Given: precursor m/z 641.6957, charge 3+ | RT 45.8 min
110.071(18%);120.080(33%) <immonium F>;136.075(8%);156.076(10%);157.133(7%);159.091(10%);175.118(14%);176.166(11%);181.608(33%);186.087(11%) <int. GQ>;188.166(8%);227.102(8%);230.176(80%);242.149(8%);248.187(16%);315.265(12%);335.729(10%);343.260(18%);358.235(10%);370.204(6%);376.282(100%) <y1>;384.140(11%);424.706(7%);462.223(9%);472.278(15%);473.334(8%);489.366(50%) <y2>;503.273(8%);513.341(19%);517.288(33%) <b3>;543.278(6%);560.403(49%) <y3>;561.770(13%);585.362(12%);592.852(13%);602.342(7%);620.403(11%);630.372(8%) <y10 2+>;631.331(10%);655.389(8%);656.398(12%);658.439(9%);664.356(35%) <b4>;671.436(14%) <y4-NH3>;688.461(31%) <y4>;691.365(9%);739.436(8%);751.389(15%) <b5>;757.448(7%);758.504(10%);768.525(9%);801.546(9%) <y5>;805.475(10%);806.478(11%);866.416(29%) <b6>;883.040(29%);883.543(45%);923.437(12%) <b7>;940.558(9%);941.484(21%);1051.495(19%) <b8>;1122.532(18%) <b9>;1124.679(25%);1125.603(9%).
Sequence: [TMT6plex]-ASEFSDGQALQALK[TMT6plex]
Confidence: 0.99
Monoisotopic mass: 1922.0515 Da; Matched intensity: 41%; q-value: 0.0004; Protein's organism: Escherichia coli; Peptide ends: one end was not made by the enzyme; Stretches of unproven order: A1-E3

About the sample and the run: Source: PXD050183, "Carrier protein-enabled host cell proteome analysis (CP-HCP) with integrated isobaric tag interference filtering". Organism of origin: Escherichia coli. The sample: strain: DH5-alpha; material: cell lysate digest; medium: LB broth. Peptides were produced with trypsin as the protease. Precursors were fragmented using HCD; instrument: Orbitrap Fusion.